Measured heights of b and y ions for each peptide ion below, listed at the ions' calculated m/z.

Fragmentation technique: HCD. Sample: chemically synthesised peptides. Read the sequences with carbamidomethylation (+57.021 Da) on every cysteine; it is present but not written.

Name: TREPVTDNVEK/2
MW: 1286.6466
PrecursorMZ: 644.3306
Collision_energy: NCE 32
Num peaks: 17
147.113 749 y1
276.155 749 y2
375.224 166 y3
387.199 250 b3
400.201 83 b7++
457.222 333 b8++
484.251 166 b4
489.267 416 y4
506.757 166 b9++
583.320 416 b5
684.367 166 b6
705.341 83 y6
799.394 833 b7
901.463 166 y8
913.437 999 b8
1012.506 500 b9
1141.548 500 b10

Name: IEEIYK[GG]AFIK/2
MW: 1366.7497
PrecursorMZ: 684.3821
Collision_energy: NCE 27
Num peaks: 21
147.113 160 y1
243.134 699 b2
260.197 100 y2
372.177 639 b3
407.265 120 y3
442.255 60 y6++
478.302 220 y4
485.261 170 b4
498.797 50 y7++
563.319 130 y8++
627.840 190 y9++
648.324 40 b5
720.440 300 y5
883.504 999 y6
890.462 60 b6
961.499 80 b7
996.588 460 y7
1108.567 80 b8
1125.630 939 y8
1221.651 90 b9
1254.673 240 y9

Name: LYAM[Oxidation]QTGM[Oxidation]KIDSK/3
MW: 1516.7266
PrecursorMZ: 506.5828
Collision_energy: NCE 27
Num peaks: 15
147.113 20 y1
234.145 260 y2
277.155 160 b2
348.192 20 b3
349.172 30 y3
462.256 10 y4
495.227 10 b4
512.261 30 y9++
585.778 120 y10++
621.297 999 y11++
642.802 50 b11++
702.828 450 y12++
794.408 40 y7
895.455 30 y8
1023.514 30 y9

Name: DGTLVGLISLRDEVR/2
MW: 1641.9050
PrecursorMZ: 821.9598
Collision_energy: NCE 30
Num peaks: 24
175.119 180 y1
274.103 140 b3
274.187 450 y2
387.187 80 b4
403.230 190 y3
437.741 10 y7++
486.256 40 b5
518.257 20 y4
543.277 30 b6
579.336 40 y10++
628.870 30 y11++
656.361 20 b7
674.358 10 y5
685.412 20 y12++
735.936 20 y13++
764.446 999 y14++
874.474 20 y7
987.558 20 y8
1100.642 10 y9
1125.663 30 b11
1157.664 30 y10
1240.690 140 b12
1369.732 210 b13
1468.801 50 b14

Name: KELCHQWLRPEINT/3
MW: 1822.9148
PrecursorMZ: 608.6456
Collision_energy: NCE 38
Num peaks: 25
120.066 999 y1
234.108 176 y2
258.145 157 b2
334.663 216 b5++
371.229 176 b3
398.692 137 b6++
491.732 39 b7++
531.260 157 b4
548.274 39 b8++
573.288 59 y5
626.324 196 b9++
647.339 59 y10++
668.318 647 b5
674.851 59 b10++
729.389 137 y6
739.372 882 b11++
795.914 98 b12++
796.377 196 b6
842.473 235 y7
852.936 78 b13++
982.456 39 b7
1028.552 294 y8
1095.540 78 b8
1156.611 98 y9
1251.641 39 b9

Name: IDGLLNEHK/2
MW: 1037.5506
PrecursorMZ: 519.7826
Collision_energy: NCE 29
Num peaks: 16
147.113 230 y1
229.118 440 b2
284.172 260 y2
286.140 509 b3
320.674 30 y5++
377.216 30 y6++
399.224 100 b4
405.727 390 y7++
413.214 60 y3
463.241 360 y8++
527.257 360 y4
640.341 779 y5
753.425 100 y6
810.447 959 y7
892.452 70 b8
925.474 999 y8